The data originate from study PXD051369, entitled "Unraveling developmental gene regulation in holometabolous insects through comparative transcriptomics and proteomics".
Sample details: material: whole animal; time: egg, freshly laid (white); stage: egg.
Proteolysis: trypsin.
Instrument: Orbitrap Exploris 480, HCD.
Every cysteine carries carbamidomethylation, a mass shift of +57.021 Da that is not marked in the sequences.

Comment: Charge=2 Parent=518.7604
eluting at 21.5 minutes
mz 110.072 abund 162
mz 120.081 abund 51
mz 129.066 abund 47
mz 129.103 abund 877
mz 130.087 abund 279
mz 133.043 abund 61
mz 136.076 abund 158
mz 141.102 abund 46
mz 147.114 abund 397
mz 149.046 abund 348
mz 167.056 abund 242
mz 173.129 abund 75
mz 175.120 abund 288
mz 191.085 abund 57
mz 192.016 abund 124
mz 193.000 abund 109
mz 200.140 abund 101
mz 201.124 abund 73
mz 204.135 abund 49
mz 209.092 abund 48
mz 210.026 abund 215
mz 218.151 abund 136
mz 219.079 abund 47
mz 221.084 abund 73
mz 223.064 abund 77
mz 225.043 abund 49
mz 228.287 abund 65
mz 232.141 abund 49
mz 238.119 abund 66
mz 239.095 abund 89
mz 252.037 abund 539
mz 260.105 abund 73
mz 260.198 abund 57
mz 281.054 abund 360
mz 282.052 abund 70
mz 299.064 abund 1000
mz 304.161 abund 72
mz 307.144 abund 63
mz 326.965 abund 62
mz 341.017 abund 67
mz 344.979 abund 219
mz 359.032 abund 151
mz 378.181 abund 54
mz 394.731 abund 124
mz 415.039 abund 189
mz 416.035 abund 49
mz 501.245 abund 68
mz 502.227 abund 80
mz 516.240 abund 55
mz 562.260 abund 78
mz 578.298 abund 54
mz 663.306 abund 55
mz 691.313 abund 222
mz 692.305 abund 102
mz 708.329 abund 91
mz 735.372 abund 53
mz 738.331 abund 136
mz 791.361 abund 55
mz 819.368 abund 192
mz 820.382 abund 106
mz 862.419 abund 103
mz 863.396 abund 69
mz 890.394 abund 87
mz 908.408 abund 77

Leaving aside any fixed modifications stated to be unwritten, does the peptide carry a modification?
Nope.

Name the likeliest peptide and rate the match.
ERFEEQAK (probable, 95%)

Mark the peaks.
120.08 -> imm F, 129.10 -> y1-H2O, 130.09 -> y1-NH3, 147.11 -> y1, 200.14 -> y2-H2O, 201.12 -> y2-NH3, 218.15 -> y2, 562.26 -> b4, 691.31 -> b5, 819.37 -> b6, 890.39 -> b7

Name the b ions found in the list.
b4, b5, b6 and b7.

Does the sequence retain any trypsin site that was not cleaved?
Yes: after R2 (1 in all).

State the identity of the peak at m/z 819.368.
m/z 819.368: b6, the first 6 residues (ERFEEQ), charge 1+.

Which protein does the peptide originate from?
Lysine--tRNA ligase (101740883, A0A8R2AK49), residues 509 to 516.